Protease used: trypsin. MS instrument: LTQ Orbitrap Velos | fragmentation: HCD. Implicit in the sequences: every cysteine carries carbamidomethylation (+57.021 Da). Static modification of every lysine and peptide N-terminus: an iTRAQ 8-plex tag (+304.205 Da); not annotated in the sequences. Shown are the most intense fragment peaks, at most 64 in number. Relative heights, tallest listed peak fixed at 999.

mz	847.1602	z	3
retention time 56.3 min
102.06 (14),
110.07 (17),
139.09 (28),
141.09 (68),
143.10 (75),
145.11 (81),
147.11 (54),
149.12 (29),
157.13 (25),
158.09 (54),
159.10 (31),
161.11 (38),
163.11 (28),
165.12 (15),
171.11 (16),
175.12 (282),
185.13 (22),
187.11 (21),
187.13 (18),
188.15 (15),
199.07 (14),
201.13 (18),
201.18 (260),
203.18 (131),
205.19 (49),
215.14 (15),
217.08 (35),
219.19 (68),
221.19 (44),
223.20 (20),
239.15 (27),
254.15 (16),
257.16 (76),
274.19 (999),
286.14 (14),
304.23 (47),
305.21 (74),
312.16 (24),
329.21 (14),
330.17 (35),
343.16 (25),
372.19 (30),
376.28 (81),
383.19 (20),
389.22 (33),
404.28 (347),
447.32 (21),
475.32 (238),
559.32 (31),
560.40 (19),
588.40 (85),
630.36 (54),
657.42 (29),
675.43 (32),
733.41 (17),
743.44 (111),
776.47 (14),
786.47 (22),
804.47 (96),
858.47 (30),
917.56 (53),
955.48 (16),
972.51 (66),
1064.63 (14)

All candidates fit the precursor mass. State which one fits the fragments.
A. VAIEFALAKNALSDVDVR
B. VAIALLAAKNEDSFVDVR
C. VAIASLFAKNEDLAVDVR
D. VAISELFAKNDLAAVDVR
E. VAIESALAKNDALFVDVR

D
How many b and y ions does each candidate match? 7 for A, 6 for B, 7 for C, 15 for D and 8 for E.

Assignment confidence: secure, 99%
Ion assignments: E immonium = 102.06 | internal AI-CO = 157.13 | y1-NH3 = 158.09 | internal AV = 171.11 | y1 = 175.12 | internal AI = 185.13 | internal SE-H2O = 199.07 | internal IS = 201.13 | internal SE = 217.08 | y2-NH3 = 257.16 | y2 = 274.19 | internal AVD = 286.14 | whole tag = 305.21 | internal ISE-H2O = 312.16 | internal ISE = 330.17 | internal NDL = 343.16 | y3-NH3 = 372.19 | a1 = 376.28 | y3 = 389.22 | b1 = 404.28 | a2 = 447.32 | b2 = 475.32 | y5 = 559.32 | a3 = 560.40 | b3 = 588.40 | y6 = 630.36 | b4-H2O = 657.42 | b4 = 675.43 | internal AKND = 733.41 | y7 = 743.44 | a5 = 776.47 | b5-H2O = 786.47 | b5 = 804.47 | y8 = 858.47 | b6 = 917.56 | y9-NH3 = 955.48 | y9 = 972.51 | b7 = 1064.63